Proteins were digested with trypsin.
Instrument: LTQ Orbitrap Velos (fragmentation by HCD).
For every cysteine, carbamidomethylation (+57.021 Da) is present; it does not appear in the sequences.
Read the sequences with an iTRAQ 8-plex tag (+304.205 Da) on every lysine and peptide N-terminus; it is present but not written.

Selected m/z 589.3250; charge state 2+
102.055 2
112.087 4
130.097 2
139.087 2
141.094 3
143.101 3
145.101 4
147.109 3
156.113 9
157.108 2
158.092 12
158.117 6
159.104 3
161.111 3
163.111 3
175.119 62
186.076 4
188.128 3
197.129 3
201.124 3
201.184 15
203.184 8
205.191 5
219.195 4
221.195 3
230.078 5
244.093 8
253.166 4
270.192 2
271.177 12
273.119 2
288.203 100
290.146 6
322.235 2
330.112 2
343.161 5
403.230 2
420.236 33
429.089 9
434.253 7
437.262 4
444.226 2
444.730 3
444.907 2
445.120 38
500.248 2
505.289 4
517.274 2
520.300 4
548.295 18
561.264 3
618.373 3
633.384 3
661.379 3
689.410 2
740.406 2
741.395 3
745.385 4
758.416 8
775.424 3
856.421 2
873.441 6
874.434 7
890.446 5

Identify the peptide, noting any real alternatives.
DQINDIR (99%)

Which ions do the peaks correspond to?
175.119: y1 +R
288.203: y2 +I
403.230: y3 +D
517.274: y4 +N
758.416: y6 +QI
420.236: b1 +D
548.295: b2 +Q
661.379: b3 +I
775.424: b4 +N
890.446: b5 +D
157.108: y1-H2O
158.092: y1-NH3
270.192: y2-H2O
271.177: y2-NH3
500.248: y4-NH3
740.406: y6-H2O
741.395: y6-NH3
520.300: a2
633.384: a3
230.078: int ND
343.161: int IND
112.087: R-NH3 immonium

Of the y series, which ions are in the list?
y1, y2, y3, y4 and y6.

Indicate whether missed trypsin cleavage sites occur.
No site was missed.

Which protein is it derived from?
Cellular inhibitor of PP2A (Cip2a, D3ZF50, Rattus norvegicus), residues 616 to 622; the same sequence is also encoded elsewhere (other genes: 1).